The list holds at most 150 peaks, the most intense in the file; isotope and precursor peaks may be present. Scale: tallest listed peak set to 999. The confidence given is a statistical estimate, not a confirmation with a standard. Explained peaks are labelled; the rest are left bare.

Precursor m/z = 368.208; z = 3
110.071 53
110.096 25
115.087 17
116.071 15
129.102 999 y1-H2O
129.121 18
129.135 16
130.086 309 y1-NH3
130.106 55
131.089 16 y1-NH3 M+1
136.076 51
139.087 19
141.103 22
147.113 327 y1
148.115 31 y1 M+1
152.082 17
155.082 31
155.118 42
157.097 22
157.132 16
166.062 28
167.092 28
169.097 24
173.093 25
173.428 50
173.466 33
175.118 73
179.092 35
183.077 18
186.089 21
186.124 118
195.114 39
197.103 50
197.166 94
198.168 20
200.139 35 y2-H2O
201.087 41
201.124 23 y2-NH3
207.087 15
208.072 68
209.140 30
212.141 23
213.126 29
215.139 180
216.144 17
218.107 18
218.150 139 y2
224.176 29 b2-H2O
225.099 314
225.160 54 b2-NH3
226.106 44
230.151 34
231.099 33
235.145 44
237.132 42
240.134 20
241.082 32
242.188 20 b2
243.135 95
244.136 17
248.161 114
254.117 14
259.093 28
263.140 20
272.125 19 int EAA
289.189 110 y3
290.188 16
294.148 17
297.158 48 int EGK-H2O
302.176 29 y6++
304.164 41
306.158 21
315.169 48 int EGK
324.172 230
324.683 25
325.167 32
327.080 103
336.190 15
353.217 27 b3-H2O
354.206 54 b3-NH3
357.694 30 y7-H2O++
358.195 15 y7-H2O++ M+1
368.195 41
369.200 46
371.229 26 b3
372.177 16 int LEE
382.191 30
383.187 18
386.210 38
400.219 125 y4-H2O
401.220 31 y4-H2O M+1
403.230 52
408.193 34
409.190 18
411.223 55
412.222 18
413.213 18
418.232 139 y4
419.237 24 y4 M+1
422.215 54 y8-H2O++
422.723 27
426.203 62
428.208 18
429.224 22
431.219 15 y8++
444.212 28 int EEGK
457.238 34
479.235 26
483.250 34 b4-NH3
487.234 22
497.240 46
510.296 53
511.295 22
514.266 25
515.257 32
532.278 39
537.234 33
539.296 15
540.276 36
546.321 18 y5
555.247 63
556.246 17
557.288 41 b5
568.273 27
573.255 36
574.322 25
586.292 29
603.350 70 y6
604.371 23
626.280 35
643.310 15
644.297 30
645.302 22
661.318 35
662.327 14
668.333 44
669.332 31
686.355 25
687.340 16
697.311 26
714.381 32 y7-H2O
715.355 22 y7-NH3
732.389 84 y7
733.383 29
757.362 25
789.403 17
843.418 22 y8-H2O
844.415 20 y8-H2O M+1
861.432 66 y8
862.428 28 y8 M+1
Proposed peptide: KLEEGKEAAK (strong, 90%); or KIEEGKEAAK (very weak, 10%)
I/L variants: identical fragment masses.
Modifications: none
Molecular formula: C47H83N13O17
Monoisotopic mass: 1101.6030 Da
Bonds covered: 8 of 9
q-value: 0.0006
Taxon: Fusobacterium nucleatum
Measured neutral mass: 1101.602 Da

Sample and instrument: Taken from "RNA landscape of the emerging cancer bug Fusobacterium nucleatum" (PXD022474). Material from Fusobacterium nucleatum subsp. nucleatum ATCC 23726 was analysed. Sample details: strain: ATCC 23726. Protein digestion was performed with trypsin. Fragment spectra were generated by HCD and measured on Orbitrap Fusion.